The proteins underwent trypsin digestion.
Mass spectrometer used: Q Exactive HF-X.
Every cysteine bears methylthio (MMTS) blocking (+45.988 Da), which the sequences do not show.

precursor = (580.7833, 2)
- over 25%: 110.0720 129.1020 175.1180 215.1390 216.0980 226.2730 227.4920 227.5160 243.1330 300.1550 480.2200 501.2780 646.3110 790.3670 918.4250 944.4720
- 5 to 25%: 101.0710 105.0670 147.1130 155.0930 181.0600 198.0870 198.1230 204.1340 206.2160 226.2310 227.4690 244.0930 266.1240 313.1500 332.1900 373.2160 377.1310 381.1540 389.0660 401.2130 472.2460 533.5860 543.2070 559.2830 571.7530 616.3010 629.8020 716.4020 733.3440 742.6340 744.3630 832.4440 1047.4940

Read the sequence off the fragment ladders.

The neutral mass is 1159.552 Da for the 2+ precursor at m/z 580.7833.

y ions read from the C-terminal end; the starting point is water plus a proton (19.018):
y1 175.1180: +156.1002 = R
y3 401.2130: +226.0950 = possibly E + P
y4 472.2460: +71.0330 = A
y5 559.2830: +87.0370 = S
y6 646.3110: +87.0280 = S
y7 733.3440: +87.0330 = S
y8 790.3670: +57.0230 = G
y? 918.4250: +128.0580 = possibly Q, or A + G
Between the last y ion and the whole peptide (MH+): 242.13 = possibly E + L/I, or K + N

With a proton (1.007) as the starting point, the b ladder from the N-terminus reads:
b2 243.1330: +242.1257 = possibly E + L/I, or K + N
b3 300.1550: +57.0220 = G

The complement of y 790.3670 lies 71.04 from b 300.1550: A

Combined: [gap 242.1257]GAGSSSA[gap 226.0950]R. These steps give only the mass of each gap.

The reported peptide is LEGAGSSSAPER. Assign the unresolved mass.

242.1257: LE, 242.127 by calculation
226.0950: PE, 226.095 by calculation
Its calculated mass is 1159.547 Da, and the precursor gives 1159.552.

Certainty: 99%
Peak labels:
mz,ion
175.1180,y1+
401.2130,y3+
472.2460,y4+
559.2830,y5+
646.3110,y6+
733.3440,y7+
790.3670,y8+
918.4250,y10+
243.1330,b2+
300.1550,b3+
215.1390,a2+
198.0870,AGS-H2O internal
216.0980,AGS internal